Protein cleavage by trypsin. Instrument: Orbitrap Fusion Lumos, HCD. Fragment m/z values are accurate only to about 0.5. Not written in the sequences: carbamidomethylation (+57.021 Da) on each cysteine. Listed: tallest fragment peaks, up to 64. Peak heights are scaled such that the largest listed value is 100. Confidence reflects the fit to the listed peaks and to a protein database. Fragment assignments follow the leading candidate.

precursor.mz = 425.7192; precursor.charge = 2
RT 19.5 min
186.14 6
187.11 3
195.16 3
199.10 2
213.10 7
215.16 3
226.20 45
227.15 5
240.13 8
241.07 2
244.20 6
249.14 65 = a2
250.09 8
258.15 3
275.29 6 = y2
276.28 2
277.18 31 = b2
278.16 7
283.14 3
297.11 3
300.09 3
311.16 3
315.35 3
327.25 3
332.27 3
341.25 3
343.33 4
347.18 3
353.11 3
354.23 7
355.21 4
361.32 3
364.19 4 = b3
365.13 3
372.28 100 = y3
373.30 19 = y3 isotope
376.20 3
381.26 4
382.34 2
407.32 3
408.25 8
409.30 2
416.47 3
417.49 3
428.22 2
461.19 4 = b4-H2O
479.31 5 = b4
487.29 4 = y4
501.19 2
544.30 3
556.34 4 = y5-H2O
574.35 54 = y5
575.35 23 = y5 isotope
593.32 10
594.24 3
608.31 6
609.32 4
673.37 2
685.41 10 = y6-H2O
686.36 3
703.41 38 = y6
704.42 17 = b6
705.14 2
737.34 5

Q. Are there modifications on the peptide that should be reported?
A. None.

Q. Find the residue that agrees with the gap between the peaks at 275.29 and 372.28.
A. Observed difference: 96.99. Matching residue: proline (P). Residue mass: 97.05.

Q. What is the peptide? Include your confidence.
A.
1. FESDPKK [99%]

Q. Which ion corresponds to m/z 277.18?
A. Ion: b2. m/z: 277.18. Corresponds to the first 2 residues (FE), charge 1+.

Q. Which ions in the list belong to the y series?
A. y2, y3, y4, y5 and y6.

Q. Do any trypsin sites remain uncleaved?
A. After K6; 1 in total.